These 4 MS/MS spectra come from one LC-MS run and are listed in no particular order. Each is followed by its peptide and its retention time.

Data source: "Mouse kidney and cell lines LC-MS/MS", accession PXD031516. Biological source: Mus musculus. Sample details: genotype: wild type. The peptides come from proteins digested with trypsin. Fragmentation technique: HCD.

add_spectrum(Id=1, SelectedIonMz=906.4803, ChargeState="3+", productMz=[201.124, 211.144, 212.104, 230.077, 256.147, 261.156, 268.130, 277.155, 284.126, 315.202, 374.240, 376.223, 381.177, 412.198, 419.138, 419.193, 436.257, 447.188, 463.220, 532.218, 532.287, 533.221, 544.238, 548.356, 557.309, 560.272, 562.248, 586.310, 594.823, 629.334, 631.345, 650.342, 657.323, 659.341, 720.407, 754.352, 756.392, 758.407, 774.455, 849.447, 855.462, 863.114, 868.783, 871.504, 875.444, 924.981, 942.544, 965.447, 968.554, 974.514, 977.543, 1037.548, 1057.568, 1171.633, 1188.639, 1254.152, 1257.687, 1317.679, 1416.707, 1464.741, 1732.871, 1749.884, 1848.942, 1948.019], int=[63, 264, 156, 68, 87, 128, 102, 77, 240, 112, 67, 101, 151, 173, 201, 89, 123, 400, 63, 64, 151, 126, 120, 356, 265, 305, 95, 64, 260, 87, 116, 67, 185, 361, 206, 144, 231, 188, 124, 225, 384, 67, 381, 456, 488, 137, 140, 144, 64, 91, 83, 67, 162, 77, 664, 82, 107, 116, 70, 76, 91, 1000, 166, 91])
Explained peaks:
  548.356 y4
  720.407 y6 +GD
  849.447 y7 +E
  977.543 y8 +K
  1188.639 y10 +PN
  594.823 y10++
  1317.679 y11 +E
  659.341 y11++
  1464.741 y12 +F
  1749.884 y15 +PST
  875.444 y15++
  1848.942 y16 +V
  924.981 y16++
  1948.019 y17 +V
  974.514 y17++
  1254.152 y22++
  868.783 y23+++ +P
  211.144 b2 +LP
  657.323 b6
  968.554 b9 +IVV
  586.310 y10-NH3++
  650.342 y11-H2O++
  1732.871 y15-NH3
  629.334 a6
  212.104 internal-PN
  277.155 internal-YI
  284.126 internal-PGE
  376.223 internal-YIV
  381.177 internal-PPGE
  447.188 internal-PGEY
  463.220 internal-GEYI
  544.238 internal-PPGEY
  560.272 internal-PGEYI
  562.248 internal-PSTFE
Call: LPPGEYIVVPSTFEPNKEGDFLLR
Estimated confidence: firm
Alternative assignments: nothing close
RT: 120.7 min

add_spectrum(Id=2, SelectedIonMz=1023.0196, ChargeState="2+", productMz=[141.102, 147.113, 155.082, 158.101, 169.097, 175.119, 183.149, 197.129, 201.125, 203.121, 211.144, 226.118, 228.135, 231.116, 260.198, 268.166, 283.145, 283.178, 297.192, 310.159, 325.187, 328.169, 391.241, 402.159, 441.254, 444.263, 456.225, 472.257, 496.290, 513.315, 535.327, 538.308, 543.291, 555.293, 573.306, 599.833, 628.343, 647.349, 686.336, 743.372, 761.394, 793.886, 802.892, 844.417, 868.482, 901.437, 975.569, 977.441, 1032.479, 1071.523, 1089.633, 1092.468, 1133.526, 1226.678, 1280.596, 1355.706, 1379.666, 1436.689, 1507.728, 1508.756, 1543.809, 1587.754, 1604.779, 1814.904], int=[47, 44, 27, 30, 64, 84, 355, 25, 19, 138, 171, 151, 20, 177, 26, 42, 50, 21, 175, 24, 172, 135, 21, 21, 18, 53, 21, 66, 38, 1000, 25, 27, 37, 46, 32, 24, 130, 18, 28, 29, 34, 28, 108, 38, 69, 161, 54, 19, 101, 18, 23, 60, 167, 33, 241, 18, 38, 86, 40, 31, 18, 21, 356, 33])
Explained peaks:
  175.119 y1 +R
  513.315 y4 +PQI
  628.343 y5 +D
  743.372 y6 +D
  844.417 y7 +T
  901.437 y8 +G
  1032.479 y9 +M
  1133.526 y10 +T
  1280.596 y11 +F
  1379.666 y12 +V
  1436.689 y13 +G
  1507.728 y14 +A
  1604.779 y15 +P
  802.892 y15++
  1814.904 y17 +PI
  231.116 b2 +MV
  328.169 b3 +P
  441.254 b4 +I
  538.308 b5 +P
  496.290 y4-NH3
  1587.754 y15-NH3
  793.886 y15-H2O++
  310.159 b3-H2O
  203.121 a2
  141.102 internal-PA-CO
  169.097 internal-PA
  183.149 internal-PI-CO
  197.129 internal-VP
  211.144 internal-PI
  226.118 internal-PQ
  228.135 internal-AGV
  325.187 internal-PAGV
  472.257 internal-PAGVF
  535.327 internal-PIPAGV
  573.306 internal-PAGVFT
Call: MVPIPAGVFTMGTDDPQIR
Estimated confidence: firm
Alternative assignments: nothing close
RT: 122.1 min

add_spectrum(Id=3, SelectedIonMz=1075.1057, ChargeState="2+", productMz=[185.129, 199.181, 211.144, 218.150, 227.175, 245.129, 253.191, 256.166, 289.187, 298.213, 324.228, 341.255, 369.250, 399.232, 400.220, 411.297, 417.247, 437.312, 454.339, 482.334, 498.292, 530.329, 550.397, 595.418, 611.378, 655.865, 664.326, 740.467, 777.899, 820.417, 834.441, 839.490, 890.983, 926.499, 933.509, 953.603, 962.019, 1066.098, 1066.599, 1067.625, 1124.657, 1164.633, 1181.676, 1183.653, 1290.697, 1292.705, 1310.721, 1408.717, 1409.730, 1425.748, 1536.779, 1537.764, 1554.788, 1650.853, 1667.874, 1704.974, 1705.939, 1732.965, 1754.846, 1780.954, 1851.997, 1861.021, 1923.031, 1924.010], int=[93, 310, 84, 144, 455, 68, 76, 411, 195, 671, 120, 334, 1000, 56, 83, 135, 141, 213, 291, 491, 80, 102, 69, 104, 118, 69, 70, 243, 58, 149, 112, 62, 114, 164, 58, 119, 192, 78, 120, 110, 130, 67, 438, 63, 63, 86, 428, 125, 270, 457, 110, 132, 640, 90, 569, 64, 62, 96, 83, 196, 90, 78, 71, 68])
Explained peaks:
  218.150 y2 +AK
  289.187 y3 +A
  417.247 y4 +Q
  530.329 y5 +L
  740.467 y7 +PL
  1067.625 y10 +NGR
  1124.657 y11 +G
  1181.676 y12 +G
  1310.721 y13 +E
  655.865 y13++
  1425.748 y14 +D
  1554.788 y15 +E
  777.899 y15++
  1667.874 y16 +L
  834.441 y16++
  1780.954 y17 +L
  890.983 y17++
  1851.997 y18 +A
  926.499 y18++
  1923.031 y19 +A
  962.019 y19++
  227.175 b2 +LL
  298.213 b3 +A
  369.250 b4 +A
  482.334 b5 +L
  595.418 b6 +L
  839.490 b8 +ED
  1409.730 b14
  1732.965 b17 +PLL
  1861.021 b18 +Q
  400.220 y4-NH3
  1292.705 y13-H2O
  1408.717 y14-NH3
  1536.779 y15-H2O
  1537.764 y15-NH3
  1650.853 y16-NH3
  199.181 a2
  341.255 a4
  454.339 a5
  1704.974 a17
  1066.098 prec-H2O++
  1066.599 prec-NH3++
  185.129 internal-LA
  211.144 internal-PL
  256.166 internal-LAA
  324.228 internal-PLL
Call: LLAALLEDEGGNGRPLLQAAK
Estimated confidence: firm
Alternative assignments: nothing close
RT: 100.7 min

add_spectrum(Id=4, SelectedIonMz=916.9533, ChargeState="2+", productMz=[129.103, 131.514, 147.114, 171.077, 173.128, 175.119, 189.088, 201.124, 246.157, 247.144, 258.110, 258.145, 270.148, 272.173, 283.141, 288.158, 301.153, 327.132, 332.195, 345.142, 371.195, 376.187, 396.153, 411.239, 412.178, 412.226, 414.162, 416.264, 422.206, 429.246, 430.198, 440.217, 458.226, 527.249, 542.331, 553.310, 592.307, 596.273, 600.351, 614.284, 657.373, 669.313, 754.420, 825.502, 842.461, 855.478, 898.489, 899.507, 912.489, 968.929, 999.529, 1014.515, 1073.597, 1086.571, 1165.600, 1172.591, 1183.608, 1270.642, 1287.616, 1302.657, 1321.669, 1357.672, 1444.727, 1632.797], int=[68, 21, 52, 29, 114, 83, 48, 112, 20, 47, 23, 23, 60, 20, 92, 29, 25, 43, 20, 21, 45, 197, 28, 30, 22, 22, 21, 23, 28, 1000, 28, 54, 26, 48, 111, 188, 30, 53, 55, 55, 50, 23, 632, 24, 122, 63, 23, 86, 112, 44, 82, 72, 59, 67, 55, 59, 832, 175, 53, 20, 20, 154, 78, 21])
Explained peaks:
  175.119 y1 +R
  246.157 y2 +A
  416.264 y4 +GL
  600.351 y6 +PS
  657.373 y7 +G
  754.420 y8 +P
  855.478 y9 +T
  912.489 y10 +G
  999.529 y11 +S
  1086.571 y12 +S
  1183.608 y13 +P
  592.307 y13++
  1270.642 y14 +S
  1357.672 y15 +S
  1444.727 y16 +S
  1632.797 y18 +ST
  201.124 b2 +SL
  288.158 b3 +S
  1165.600 y13-H2O
  270.148 b3-H2O
  371.195 b4-H2O
  458.226 b5-H2O
  173.128 a2
  171.077 internal-ST-H2O
  189.088 internal-ST
  258.145 internal-SGL
  430.198 internal-PSSGT
  527.249 internal-PSSGTP
Call: SLSTSSSPSSGTPGPSGLAR
Estimated confidence: firm
Alternative assignments: nothing close
RT: 55.0 min